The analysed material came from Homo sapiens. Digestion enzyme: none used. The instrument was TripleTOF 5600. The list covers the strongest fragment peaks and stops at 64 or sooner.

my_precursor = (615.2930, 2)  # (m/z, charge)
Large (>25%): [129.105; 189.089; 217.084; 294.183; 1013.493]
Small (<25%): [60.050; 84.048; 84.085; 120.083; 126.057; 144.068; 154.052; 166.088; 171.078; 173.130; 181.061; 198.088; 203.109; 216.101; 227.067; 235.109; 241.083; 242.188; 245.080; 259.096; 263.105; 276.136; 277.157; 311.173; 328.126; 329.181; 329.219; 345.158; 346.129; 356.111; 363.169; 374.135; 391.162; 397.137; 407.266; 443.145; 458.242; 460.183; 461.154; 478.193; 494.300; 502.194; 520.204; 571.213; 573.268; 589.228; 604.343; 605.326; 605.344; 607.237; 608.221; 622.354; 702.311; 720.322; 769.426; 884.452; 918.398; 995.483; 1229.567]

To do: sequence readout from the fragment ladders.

The 2+ precursor at m/z 615.2930 corresponds to a neutral mass of 1228.571 Da.

For the y series, read from the C-terminus and start from water plus a proton (19.018):
y1 166.088: +147.070 = F
y2 294.183: +128.095 = K
y3 407.266: +113.083 = L/I
y4 494.300: +87.034 = S
y5 622.354: +128.054 = Q
y6 769.426: +147.072 = F
y7 884.452: +115.026 = D
y8 1013.493: +129.041 = E
From the end of the y ladder to the whole peptide (MH+): 216.09 = a gap that fits C + L/I, or D + T, or E + S (order open)

In the b series, reading runs from the N-terminus and begins at a proton (1.007):
b2 217.084: +216.077 = a gap that fits C + L/I, or D + T, or E + S (order open)
b3 346.129: +129.045 = E
b4 461.154: +115.025 = D
b5 608.221: +147.067 = F

Result: {216.077}EDFQSLKF, incomplete where a mass is shown. I and L are not distinguished.

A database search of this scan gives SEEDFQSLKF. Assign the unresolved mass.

216.077: SE, 216.075 by calculation
Its calculated mass is 1228.561 Da, and the precursor gives 1228.571.

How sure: 99%
Peak labels:
  166.088 y1
  294.183 y2
  407.266 y3
  494.300 y4
  622.354 y5
  769.426 y6
  884.452 y7
  1013.493 y8
  217.084 b2
  346.129 b3
  461.154 b4
  608.221 b5
  277.157 y2-NH3
  604.343 y5-H2O
  605.326 y5-NH3
  995.483 y8-H2O
  443.145 b4-H2O
  918.398 b8-H2O
  189.089 a2
  1229.567 precursor
  198.088 internal QS-H2O
  216.101 internal QS
  227.067 internal ED-H2O
  235.109 internal DF-CO
  241.083 internal EE-H2O
  242.188 internal LK
  245.080 internal ED
  259.096 internal EE
  263.105 internal DF
  276.136 internal FQ
  311.173 internal QSL-H2O
  329.181 internal QSL
  329.219 internal SLK
  345.158 internal FQS-H2O
  363.169 internal FQS
  391.162 internal DFQ
  478.193 internal DFQS
  520.204 internal EDFQ
  120.083 imm(F)